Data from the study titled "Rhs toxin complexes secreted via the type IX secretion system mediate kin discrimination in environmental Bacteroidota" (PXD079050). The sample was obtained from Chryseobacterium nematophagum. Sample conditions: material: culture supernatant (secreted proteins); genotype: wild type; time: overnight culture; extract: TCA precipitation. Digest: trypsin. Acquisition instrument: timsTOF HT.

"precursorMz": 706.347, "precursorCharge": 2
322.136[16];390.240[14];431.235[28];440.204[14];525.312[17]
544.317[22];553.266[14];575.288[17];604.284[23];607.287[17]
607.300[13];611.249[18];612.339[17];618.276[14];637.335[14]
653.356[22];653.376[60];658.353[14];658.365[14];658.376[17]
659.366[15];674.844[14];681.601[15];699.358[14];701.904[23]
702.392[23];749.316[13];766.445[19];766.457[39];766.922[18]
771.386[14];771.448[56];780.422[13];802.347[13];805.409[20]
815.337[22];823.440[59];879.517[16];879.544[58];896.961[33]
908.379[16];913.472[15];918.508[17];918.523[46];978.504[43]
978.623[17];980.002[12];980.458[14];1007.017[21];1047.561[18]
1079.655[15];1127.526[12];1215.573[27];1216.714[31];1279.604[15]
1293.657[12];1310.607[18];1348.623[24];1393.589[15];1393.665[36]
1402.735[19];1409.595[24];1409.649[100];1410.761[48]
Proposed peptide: YSNEFLNIGAGAR
How sure: fairly high, 90%
Alternatives: none
Modifications: none | Molecular formula: C62H94N18O20 | Protein match: PorV/PorQ family protein (D1631_04900, A0A3M7LFF3) | Observed mass: 1410.679 Da
Annotated peaks:
322.136[16] (unassigned);390.240[14] (unassigned);431.235[28] (y5);440.204[14] (unassigned);525.312[17] (unassigned)
544.317[22] (y6);553.266[14] (unassigned);575.288[17] (unassigned);604.284[23] (unassigned);607.287[17] (unassigned)
607.300[13] (unassigned);611.249[18] (unassigned);612.339[17] (unassigned);618.276[14] (unassigned);637.335[14] (unassigned)
653.356[22] (unassigned);653.376[60] (unassigned);658.353[14] (unassigned);658.365[14] (y7);658.376[17] (unassigned)
659.366[15] (unassigned);674.844[14] (unassigned);681.601[15] (unassigned);699.358[14] (unassigned);701.904[23] (unassigned)
702.392[23] (unassigned);749.316[13] (unassigned);766.445[19] (unassigned);766.457[39] (unassigned);766.922[18] (unassigned)
771.386[14] (unassigned);771.448[56] (y8);780.422[13] (unassigned);802.347[13] (unassigned);805.409[20] (unassigned)
815.337[22] (unassigned);823.440[59] (unassigned);879.517[16] (unassigned);879.544[58] (unassigned);896.961[33] (unassigned)
908.379[16] (unassigned);913.472[15] (unassigned);918.508[17] (unassigned);918.523[46] (y9);978.504[43] (unassigned)
978.623[17] (unassigned);980.002[12] (unassigned);980.458[14] (unassigned);1007.017[21] (unassigned);1047.561[18] (y10)
1079.655[15] (unassigned);1127.526[12] (unassigned);1215.573[27] (unassigned);1216.714[31] (unassigned);1279.604[15] (unassigned)
1293.657[12] (unassigned);1310.607[18] (unassigned);1348.623[24] (unassigned);1393.589[15] (unassigned);1393.665[36] (unassigned)
1402.735[19] (unassigned);1409.595[24] (unassigned);1409.649[100] (unassigned);1410.761[48] (unassigned)